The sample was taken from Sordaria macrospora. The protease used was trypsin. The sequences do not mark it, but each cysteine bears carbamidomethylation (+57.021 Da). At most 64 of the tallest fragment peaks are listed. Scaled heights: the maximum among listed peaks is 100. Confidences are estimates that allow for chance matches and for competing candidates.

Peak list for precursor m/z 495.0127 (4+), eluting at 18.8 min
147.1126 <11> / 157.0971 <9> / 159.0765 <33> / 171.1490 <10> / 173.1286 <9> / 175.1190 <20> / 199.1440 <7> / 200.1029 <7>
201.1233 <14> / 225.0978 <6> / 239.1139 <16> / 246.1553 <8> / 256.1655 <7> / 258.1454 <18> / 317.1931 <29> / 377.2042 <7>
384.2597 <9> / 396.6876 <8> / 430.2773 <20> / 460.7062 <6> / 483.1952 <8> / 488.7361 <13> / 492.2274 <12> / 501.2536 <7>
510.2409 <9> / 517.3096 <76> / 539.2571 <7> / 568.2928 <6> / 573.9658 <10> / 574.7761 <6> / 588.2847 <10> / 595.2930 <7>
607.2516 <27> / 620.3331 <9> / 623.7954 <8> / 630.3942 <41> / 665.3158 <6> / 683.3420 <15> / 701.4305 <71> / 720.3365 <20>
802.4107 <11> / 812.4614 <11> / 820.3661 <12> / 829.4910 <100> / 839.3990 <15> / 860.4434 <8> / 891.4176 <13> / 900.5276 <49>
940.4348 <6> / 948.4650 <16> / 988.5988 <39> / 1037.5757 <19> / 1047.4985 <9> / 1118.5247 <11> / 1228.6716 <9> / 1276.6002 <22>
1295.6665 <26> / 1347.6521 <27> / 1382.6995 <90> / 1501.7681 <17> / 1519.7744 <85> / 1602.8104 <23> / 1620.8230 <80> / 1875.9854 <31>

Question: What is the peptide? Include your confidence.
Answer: TGVVTHSSGNHAQALSLAAR
Confidence: 99%
Competing matches: n/a

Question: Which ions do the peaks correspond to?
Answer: y8 at 829.4910 | y14 at 1382.6995 | y15 at 1519.7744 | y16 at 1620.8230 | y5 at 517.3096 | y7 at 701.4305 | y9 at 900.5276 | y6 at 630.3942 | b2 at 159.0765 | y19 at 1875.9854 | y3 at 317.1931 | b14 at 1347.6521 | y16-18 at 1602.8104 | b13 at 1276.6002 | y1 at 175.1190 | y4 at 430.2773 | y10 at 1037.5757 | b3 at 258.1454 | y15-18 at 1501.7681 | TH internal at 239.1139 | y14-17^2 at 683.3420 | VT internal at 201.1233 | y8-17 at 812.4614 | y17^3 at 573.9658 | VV-28 internal at 171.1490 | GV internal at 157.0971 | VT-28 internal at 173.1286 | y2 at 246.1553 | y17^2 at 860.4434 | GVV internal at 256.1655 | b11^2 at 539.2571 | AQ internal at 200.1029 | VV internal at 199.1440 | b12^2 at 574.7761 | b14-18^2 at 665.3158 | HS internal at 225.0978

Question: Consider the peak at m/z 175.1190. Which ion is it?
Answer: That peak, m/z 175.1190, is y1: the last residue (R), charge 1+.

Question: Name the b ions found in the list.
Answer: b2, b3, b11, b12, b13 and b14.